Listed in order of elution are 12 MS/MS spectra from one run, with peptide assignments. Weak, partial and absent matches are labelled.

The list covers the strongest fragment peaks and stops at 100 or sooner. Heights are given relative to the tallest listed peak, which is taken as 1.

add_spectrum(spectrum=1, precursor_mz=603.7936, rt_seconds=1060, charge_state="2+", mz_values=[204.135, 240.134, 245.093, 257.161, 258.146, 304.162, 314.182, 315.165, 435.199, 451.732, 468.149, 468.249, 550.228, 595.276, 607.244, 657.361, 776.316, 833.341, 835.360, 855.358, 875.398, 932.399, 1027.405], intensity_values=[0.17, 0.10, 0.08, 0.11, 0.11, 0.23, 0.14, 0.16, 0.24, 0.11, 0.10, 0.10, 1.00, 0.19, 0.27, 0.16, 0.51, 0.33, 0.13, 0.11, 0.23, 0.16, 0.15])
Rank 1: RYDDPE(+57.02)VQK
Match probability: 0.35
Competing matches: RYDDPEVQK(+57.02) - 0.35
Fragment annotation for the leading candidate:
* 657.361 = y5
* 435.199 = b3
* 550.228 = b4
* 833.341 = b6
* 932.399 = b7
* 257.161 = y2-H2O
* 258.146 = y2-NH3
* 595.276 = parent-NH3++

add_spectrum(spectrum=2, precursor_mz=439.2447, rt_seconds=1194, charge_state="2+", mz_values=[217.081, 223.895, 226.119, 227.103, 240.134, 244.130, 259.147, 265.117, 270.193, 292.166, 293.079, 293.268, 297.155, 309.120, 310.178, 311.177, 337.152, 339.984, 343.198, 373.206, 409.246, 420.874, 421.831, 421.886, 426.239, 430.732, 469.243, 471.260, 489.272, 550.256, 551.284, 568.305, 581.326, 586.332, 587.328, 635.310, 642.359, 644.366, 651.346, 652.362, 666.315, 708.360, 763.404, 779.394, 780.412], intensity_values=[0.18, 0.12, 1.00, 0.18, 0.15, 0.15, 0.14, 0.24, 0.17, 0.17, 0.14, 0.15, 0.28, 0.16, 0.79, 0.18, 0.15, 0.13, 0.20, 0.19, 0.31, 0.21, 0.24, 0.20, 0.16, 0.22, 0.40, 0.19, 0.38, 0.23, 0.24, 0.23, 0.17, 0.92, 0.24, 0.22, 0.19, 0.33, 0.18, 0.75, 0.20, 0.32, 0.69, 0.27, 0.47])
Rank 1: PQATAVYK
Match probability: 0.95
Competing matches: none found
Fragment annotation:
* 310.178 = y2
* 409.246 = y3
* 581.326 = y5
* 652.362 = y6
* 780.412 = y7
* 226.119 = b2
* 297.155 = b3
* 469.243 = b5
* 568.305 = b6
* 292.166 = y2-H2O
* 763.404 = y7-NH3
* 551.284 = b6-NH3
* 430.732 = parent-NH3++
* 244.130 = internal ATA
* 343.198 = internal ATAV

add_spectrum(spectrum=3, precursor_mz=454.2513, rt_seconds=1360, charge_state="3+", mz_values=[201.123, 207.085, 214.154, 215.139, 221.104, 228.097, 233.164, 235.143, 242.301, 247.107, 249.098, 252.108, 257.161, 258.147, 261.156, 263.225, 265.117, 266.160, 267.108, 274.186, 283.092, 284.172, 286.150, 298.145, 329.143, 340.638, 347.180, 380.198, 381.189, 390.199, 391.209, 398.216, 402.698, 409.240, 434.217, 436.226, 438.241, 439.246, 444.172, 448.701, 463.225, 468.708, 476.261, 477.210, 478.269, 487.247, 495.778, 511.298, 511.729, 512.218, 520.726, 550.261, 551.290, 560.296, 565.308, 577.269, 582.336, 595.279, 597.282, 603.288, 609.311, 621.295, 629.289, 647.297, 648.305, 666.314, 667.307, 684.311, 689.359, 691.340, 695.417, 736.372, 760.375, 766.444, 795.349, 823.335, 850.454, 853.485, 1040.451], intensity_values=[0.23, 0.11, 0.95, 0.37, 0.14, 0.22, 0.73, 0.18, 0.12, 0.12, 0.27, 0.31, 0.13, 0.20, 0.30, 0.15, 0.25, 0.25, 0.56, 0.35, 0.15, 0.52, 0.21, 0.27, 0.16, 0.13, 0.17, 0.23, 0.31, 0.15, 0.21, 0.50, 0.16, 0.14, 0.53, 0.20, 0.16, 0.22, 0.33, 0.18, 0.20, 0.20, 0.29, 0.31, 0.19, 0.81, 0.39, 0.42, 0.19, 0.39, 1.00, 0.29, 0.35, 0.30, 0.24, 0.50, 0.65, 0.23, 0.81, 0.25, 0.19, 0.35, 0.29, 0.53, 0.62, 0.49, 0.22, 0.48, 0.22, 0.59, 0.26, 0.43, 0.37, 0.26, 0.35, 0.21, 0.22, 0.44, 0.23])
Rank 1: (+57.02)-ALEHSALAINHK
Match probability: 0.70
Competing matches: none found
Fragment annotation:
* 284.172 = y2
* 398.216 = y3
* 511.298 = y4
* 582.336 = y5
* 695.417 = y6
* 766.444 = y7
* 853.485 = y8
* 495.778 = y9++
* 560.296 = y10++
* 595.279 = b5
* 298.145 = b5++
* 666.314 = b6
* 390.199 = b7++
* 850.454 = b8
* 266.160 = y2-H2O
* 381.189 = y3-NH3
* 565.308 = y5-NH3
* 551.290 = y10-H2O++
* 577.269 = b5-H2O
* 648.305 = b6-H2O
* 214.154 = a2
* 436.226 = internal AINH

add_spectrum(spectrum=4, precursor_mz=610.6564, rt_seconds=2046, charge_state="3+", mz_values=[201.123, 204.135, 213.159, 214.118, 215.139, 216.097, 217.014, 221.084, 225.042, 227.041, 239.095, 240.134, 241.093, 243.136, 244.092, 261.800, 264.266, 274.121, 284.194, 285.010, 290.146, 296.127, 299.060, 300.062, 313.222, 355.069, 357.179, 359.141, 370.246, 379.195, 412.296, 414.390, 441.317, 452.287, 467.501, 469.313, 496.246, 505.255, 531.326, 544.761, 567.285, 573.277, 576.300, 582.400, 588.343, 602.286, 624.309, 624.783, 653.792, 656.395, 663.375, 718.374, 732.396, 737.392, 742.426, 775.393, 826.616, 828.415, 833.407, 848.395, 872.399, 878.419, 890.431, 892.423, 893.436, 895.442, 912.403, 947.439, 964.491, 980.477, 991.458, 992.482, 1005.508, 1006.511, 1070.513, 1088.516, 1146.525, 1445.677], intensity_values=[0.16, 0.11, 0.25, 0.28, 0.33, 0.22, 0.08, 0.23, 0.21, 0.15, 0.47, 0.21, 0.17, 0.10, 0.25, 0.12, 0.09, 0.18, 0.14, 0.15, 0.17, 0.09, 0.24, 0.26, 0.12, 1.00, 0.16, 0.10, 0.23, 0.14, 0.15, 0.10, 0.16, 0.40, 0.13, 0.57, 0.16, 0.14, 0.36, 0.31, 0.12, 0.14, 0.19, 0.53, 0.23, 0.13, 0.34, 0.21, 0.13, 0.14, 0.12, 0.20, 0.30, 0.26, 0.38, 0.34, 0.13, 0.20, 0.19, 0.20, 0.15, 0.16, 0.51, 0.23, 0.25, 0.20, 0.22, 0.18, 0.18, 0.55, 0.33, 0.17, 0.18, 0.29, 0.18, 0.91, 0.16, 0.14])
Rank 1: (+57.02)-KAIVIC(+57.02)PTDEDLKDR
Match probability: 0.60
Competing matches: K(+57.02)AIVIC(+57.02)PTDEDLKDR - 0.10
Fragment annotation for the leading candidate:
* 290.146 = y2
* 531.326 = y4
* 775.393 = y6
* 890.431 = y7
* 991.458 = y8
* 496.246 = y8++
* 1088.516 = y9
* 544.761 = y9++
* 624.783 = y10++
* 370.246 = b3
* 469.313 = b4
* 582.400 = b5
* 742.426 = b6
* 828.415 = b14++
* 379.195 = y6-H2O++
* 872.399 = y7-H2O
* 1070.513 = y9-H2O
* 240.134 = b2-NH3
* 452.287 = b4-NH3
* 441.317 = a4
* 284.194 = internal AIV
* 359.141 = internal C(+57.02)PT

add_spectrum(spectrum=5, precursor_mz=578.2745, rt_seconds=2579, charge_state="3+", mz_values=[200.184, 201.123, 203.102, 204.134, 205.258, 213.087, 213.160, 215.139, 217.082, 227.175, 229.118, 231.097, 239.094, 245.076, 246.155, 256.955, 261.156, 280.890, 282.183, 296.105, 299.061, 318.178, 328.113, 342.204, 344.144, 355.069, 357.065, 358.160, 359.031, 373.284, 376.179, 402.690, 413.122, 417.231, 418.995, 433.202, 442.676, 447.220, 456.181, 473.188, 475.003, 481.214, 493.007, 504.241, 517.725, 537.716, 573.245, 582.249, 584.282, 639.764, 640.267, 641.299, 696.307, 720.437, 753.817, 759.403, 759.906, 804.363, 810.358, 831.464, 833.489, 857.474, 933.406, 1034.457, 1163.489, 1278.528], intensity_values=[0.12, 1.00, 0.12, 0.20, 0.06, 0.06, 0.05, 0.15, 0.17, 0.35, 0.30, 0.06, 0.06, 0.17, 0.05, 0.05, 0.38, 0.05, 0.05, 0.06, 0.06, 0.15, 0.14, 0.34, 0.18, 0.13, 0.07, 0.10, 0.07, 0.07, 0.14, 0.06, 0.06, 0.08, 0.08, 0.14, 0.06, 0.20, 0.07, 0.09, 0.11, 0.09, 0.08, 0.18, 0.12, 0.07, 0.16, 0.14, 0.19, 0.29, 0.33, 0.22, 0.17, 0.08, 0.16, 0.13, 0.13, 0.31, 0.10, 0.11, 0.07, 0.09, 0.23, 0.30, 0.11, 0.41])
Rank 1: LLDIDETEYH(+57.02)ADGGK
Match probability: 0.35
Competing matches: LLDIDETEYHAD(+57.02)GGK - 0.30
Fragment annotation for the leading candidate:
* 204.134 = y2
* 261.156 = y3
* 376.179 = y4
* 447.220 = y5
* 641.299 = y6
* 804.363 = y7
* 402.690 = y7++
* 933.406 = y8
* 1034.457 = y9
* 517.725 = y9++
* 1163.489 = y10
* 582.249 = y10++
* 1278.528 = y11
* 639.764 = y11++
* 696.307 = y12++
* 753.817 = y13++
* 810.358 = y14++
* 227.175 = b2
* 342.204 = b3
* 573.245 = y10-H2O++
* 201.123 = internal LD-CO
* 203.102 = internal ET-CO
* 213.087 = internal ET-H2O
* 217.082 = internal DE-CO
* 229.118 = internal LD
* 231.097 = internal ET
* 245.076 = internal DE
* 344.144 = internal DID
* 358.160 = internal IDE
* 473.188 = internal DIDE
* 640.267 = y11++ isotope

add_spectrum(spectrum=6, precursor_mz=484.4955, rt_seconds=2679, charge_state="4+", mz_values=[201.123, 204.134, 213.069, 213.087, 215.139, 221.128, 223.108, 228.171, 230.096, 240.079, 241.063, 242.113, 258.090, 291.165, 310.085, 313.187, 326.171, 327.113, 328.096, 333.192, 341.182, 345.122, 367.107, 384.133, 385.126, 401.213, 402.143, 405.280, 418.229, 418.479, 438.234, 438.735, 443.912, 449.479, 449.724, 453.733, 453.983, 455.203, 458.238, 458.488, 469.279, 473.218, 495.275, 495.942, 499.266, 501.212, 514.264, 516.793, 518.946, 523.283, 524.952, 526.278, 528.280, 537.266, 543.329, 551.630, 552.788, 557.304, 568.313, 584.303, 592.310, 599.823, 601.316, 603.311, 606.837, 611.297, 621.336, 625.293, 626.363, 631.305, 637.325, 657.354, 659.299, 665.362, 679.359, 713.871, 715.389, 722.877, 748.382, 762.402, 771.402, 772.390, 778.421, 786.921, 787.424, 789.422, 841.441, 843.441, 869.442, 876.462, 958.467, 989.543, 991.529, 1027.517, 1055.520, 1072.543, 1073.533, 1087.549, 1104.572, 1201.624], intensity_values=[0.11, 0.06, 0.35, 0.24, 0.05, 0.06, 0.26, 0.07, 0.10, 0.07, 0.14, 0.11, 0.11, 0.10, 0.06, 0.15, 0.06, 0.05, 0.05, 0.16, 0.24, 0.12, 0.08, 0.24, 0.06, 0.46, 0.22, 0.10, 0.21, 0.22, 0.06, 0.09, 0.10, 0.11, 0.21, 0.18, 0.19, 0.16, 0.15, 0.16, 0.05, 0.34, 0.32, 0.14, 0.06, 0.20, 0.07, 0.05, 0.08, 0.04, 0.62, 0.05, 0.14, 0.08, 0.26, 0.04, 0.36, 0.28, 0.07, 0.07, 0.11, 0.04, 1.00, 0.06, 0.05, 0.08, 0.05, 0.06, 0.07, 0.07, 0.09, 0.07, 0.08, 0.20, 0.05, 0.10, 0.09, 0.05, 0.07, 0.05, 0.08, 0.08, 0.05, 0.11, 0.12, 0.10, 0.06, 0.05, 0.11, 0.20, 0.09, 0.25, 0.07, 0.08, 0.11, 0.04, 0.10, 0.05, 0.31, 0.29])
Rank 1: C(+57.02)PSGVKPDLSYM(+57.02)PIWK
Match probability: 0.15
Competing matches: C(+57.02)PSGVKPD(+57.02)LSYMPIWK - 0.10; C(+57.02)PSGVK(+57.02)PDLSYMPIWK - 0.10
Fragment annotation for the leading candidate:
* 333.192 = y2
* 543.329 = y4
* 592.310 = y15+++
* 258.090 = b2
* 345.122 = b3
* 402.143 = b4
* 501.212 = b5
* 786.921 = y13-H2O++
* 240.079 = b2-H2O
* 327.113 = b3-H2O
* 384.133 = b4-H2O
* 611.297 = b6-H2O
* 230.096 = a2
* 473.218 = a5
* 787.424 = y13-H2O++ isotope

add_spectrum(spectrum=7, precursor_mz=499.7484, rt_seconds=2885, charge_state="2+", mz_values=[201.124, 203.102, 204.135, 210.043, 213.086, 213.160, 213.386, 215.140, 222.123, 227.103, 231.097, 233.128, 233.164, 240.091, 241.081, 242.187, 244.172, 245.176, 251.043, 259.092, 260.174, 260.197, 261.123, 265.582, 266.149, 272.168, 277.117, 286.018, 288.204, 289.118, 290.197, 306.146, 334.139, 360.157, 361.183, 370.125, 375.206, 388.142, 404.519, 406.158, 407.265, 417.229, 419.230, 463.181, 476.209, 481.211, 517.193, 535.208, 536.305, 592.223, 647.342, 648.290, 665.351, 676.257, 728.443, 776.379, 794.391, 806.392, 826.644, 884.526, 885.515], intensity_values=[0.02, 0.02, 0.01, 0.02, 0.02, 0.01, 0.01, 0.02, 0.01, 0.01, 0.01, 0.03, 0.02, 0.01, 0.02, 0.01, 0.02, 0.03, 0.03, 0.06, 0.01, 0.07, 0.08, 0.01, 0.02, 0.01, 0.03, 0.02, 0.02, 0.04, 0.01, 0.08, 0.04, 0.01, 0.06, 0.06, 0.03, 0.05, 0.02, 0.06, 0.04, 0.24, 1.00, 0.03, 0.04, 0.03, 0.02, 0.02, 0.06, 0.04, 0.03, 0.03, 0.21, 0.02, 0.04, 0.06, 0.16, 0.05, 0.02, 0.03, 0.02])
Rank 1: (+57.02)-FEEEFIK
Match probability: 0.85
Competing matches: none found
Fragment annotation:
* 260.197 = y2
* 407.265 = y3
* 536.305 = y4
* 665.351 = y5
* 794.391 = y6
* 334.139 = b2
* 463.181 = b3
* 592.223 = b4
* 242.187 = y2-H2O
* 647.342 = y5-H2O
* 776.379 = y6-H2O
* 306.146 = a2
* 406.158 = internal EEF

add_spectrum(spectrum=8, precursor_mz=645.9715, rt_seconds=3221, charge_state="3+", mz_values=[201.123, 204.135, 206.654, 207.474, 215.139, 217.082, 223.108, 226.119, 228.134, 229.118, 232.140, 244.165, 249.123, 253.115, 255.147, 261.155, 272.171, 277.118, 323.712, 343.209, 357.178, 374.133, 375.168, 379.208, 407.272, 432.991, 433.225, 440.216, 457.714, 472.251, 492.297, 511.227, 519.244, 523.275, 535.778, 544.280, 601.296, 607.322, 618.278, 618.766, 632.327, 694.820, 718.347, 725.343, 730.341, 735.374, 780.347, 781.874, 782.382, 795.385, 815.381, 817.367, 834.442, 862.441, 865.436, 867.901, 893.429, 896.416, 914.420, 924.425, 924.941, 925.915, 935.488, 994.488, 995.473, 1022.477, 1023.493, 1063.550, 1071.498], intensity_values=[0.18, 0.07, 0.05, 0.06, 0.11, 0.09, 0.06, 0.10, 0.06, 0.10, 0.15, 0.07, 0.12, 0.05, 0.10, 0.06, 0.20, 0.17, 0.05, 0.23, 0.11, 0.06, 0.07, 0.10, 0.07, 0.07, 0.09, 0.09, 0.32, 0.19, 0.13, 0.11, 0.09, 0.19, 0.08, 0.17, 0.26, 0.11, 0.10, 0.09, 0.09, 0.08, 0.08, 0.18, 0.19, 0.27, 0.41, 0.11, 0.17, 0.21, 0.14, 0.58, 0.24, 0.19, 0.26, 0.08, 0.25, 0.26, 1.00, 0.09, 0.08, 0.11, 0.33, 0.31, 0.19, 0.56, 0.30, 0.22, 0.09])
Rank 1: no peptide assigned

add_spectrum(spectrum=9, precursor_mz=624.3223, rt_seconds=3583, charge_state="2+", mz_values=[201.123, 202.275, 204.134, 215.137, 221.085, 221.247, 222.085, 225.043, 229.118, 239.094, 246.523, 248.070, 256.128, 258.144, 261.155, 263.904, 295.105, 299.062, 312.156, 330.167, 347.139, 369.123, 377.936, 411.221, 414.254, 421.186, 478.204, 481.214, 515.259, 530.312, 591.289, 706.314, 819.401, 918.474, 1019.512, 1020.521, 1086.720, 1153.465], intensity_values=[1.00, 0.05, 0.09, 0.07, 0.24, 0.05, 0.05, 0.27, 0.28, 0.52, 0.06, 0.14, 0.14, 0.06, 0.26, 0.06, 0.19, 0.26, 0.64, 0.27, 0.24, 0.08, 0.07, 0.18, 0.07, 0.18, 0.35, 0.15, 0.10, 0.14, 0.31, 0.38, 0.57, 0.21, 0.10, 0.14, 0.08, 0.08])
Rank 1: no peptide assigned

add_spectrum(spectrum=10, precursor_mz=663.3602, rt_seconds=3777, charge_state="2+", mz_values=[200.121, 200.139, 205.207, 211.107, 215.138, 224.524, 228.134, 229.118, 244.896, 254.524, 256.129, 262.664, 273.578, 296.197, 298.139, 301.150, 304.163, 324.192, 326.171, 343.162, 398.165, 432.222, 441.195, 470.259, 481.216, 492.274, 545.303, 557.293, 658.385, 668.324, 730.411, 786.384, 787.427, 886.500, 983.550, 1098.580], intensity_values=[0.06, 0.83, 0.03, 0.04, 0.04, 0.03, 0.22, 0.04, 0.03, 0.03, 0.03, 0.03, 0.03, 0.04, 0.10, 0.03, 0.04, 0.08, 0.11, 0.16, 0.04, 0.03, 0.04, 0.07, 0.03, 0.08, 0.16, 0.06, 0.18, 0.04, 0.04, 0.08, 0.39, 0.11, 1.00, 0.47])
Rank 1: (+57.02)-GLDPVEILQER
Match probability: 0.65
Competing matches: none found
Fragment annotation:
* 304.163 = y2
* 432.222 = y3
* 545.303 = y4
* 658.385 = y5
* 787.427 = y6
* 886.500 = y7
* 983.550 = y8
* 492.274 = y8++
* 1098.580 = y9
* 228.134 = b2
* 343.162 = b3
* 668.324 = b6
* 200.139 = a2
* 229.118 = internal LD
* 326.171 = internal LDP
* 441.195 = internal DPVE

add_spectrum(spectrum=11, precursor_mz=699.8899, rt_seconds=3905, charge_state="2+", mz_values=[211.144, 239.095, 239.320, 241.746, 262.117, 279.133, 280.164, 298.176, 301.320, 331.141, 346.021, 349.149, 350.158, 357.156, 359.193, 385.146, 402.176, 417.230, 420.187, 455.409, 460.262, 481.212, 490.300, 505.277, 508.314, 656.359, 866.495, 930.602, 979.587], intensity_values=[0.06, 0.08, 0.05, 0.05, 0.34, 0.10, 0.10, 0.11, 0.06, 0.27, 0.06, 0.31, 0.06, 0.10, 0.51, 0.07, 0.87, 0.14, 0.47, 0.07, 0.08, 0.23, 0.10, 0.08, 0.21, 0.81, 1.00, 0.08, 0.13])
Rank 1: (+57.02)-FGSAIPIPSLPDK
Match probability: 0.75
Competing matches: none found
Fragment annotation:
* 359.193 = y3
* 656.359 = y6
* 866.495 = y8
* 979.587 = y9
* 262.117 = b2
* 349.149 = b3
* 420.187 = b4
* 331.141 = b3-H2O
* 402.176 = b4-H2O
* 211.144 = internal IP
* 280.164 = internal IPS-H2O
* 298.176 = internal IPS
* 508.314 = internal PIPSL

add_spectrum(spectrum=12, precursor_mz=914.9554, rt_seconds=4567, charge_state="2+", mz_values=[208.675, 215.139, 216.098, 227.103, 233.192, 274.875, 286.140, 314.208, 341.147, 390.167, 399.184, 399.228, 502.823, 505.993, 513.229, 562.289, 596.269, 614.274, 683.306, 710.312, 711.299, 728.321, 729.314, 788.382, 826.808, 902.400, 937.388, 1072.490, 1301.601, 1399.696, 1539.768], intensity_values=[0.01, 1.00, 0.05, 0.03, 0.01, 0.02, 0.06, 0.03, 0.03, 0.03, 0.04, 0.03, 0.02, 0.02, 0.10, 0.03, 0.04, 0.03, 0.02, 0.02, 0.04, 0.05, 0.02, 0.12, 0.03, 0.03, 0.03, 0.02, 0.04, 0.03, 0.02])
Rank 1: (+57.02)-GTPTAENPEYLGLDVPV
Match probability: 0.35
Competing matches: none found
Fragment annotation:
* 215.139 = y2
* 314.208 = y3
* 216.098 = b2
* 614.274 = b6
* 728.321 = b7
* 596.269 = b6-H2O
* 710.312 = b7-H2O
* 711.299 = b7-NH3
* 937.388 = b9-NH3
* 227.103 = internal PE
* 286.140 = internal GLD
* 341.147 = internal ENP
* 390.167 = internal PEY
* 513.229 = internal PTAEN

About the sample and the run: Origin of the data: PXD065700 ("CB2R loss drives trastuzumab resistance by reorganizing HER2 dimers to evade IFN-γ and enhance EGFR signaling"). The sample was sourced from Homo sapiens. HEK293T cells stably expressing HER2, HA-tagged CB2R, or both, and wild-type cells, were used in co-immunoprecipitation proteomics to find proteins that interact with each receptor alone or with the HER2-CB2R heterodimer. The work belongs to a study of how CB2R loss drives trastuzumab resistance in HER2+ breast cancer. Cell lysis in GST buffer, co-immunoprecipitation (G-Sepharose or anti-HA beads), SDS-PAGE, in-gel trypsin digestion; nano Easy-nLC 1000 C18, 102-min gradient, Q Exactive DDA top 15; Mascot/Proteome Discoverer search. Proteins were subjected to digestion with trypsin. Instrument and fragmentation method: Q Exactive, HCD.